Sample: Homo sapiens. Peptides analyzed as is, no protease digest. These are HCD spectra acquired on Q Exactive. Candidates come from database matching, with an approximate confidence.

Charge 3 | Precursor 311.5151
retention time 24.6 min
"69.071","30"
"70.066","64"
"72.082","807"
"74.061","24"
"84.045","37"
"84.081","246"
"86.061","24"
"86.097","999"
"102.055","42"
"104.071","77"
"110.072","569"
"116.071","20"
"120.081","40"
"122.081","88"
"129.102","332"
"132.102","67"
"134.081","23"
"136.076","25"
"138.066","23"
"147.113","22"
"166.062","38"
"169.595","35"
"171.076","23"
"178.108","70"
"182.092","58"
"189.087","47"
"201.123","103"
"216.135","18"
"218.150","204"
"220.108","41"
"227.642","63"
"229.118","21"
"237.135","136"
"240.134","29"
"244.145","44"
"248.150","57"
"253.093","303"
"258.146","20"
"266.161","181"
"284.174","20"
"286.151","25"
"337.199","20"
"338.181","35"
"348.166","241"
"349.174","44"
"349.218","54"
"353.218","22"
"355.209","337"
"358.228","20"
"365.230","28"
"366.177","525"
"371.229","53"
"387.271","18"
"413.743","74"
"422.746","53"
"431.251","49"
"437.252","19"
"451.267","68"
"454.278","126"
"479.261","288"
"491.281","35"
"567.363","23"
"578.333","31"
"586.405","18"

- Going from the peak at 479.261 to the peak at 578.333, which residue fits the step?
  The interval measures 99.072 and matches valine (V), residue mass 99.068.

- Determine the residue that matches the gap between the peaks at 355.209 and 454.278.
  The separation is 99.069, consistent with valine (V) at residue mass 99.068.

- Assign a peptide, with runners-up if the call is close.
  HDLLVHKA (confidence 0.99)

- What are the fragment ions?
  72.082 immonium V, 84.081 immonium K-NH3, 86.097 immonium L/I, 110.072 immonium H, 169.595 y(3)-NH3++, 178.108 y(3)++, 201.123 y(2)-NH3, 218.150 y(2), 227.642 y(4)++, 229.118 int(DL), 237.135 int(VH), 240.134 b(4)++, 253.093 b(2), 266.161 int(HK), 337.199 y(3)-H2O, 338.181 a(3), 348.166 b(3)-H2O, 355.209 y(3), 365.230 int(VHK), 366.177 b(3), 437.252 y(4)-NH3, 451.267 a(4), 454.278 y(4), 479.261 b(4), 567.363 y(5), 578.333 b(5)

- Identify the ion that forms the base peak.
  The ion immonium L/I accounts for m/z 86.097: the immonium ion of leucine or isoleucine.

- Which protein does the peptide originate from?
  Bifunctional apoptosis regulator (BFAR, Q9NZS9), residues 171 to 178.